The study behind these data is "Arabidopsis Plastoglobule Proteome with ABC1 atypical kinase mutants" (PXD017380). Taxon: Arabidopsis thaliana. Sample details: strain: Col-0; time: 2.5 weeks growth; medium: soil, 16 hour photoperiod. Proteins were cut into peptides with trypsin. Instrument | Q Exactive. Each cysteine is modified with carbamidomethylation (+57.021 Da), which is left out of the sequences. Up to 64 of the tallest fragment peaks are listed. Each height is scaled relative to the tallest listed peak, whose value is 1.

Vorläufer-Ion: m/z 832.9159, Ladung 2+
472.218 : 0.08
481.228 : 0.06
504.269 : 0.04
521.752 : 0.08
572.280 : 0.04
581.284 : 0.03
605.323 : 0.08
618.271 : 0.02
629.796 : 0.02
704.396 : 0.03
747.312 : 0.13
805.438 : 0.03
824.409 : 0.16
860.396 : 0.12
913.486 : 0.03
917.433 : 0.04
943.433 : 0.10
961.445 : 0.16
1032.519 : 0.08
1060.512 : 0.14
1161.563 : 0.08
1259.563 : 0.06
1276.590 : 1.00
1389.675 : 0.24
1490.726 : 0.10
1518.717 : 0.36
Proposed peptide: RNDTMELTVTDIEK, probability 0.99
Mods: none; Intensity explained: 97%; Bond coverage: 9 of 13; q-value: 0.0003; Source protein: ATP synthase subunit delta, chloroplastic (ATPD, Q9SSS9); Species: Arabidopsis thaliana; Stretches of unproven order: R1-M5
Peak identities: 1276.590 b11 | 1518.717 b13 | 1389.675 b12 | 824.409 p-NH3^2 | 961.445 b8 | 1060.512 b9 | 747.312 b6 | 860.396 b7 | 1490.726 y13-H2O | 943.433 b8-H2O | 1161.563 b10 | 521.752 b9-H2O^2 | 472.218 b8-H2O^2 | 605.323 y5 | 1032.519 a9 | 1259.563 b11-NH3 | 481.228 b8^2 | 572.280 b10-H2O^2 | 504.269 y4 | 581.284 b10^2 | 805.438 y7 | 618.271 b5 | 629.796 b11-H2O^2